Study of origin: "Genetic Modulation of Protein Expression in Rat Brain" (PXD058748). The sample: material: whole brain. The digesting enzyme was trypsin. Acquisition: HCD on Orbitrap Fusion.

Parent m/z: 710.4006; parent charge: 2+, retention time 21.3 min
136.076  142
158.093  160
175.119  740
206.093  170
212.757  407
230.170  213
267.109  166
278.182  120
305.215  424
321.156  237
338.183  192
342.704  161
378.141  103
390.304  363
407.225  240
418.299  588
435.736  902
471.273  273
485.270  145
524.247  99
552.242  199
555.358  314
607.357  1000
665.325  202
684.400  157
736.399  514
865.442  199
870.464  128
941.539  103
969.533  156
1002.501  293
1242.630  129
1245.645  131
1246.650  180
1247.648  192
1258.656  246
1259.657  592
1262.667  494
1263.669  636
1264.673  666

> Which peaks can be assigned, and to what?
y1 at 175.119; y2 at 338.183; y5 at 607.357; y6 at 736.399; y7 at 865.442; y8 at 1002.501; b1 at 418.299; b2 at 555.358; b3 at 684.400; b4^2+ at 407.225; b5 at 870.464; b5^2+ at 435.736; b6 at 969.533; b6^2+ at 485.270; y1-NH3 at 158.093; y2-NH3 at 321.156; a1 at 390.304; a6 at 941.539; int. HE at 267.109; imm. Y at 136.076; cleaved tag at 305.215

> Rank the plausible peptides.
[TMTpro]-LHEEGVIYR
Certainty: 0.99

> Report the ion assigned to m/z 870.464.
The peak at m/z 870.464 comes from b5, that is, the first 5 residues (LHEEG), charge 1+.

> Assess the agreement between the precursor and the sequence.
The error is +1.7 ppm, given a calculated m/z of 710.3994.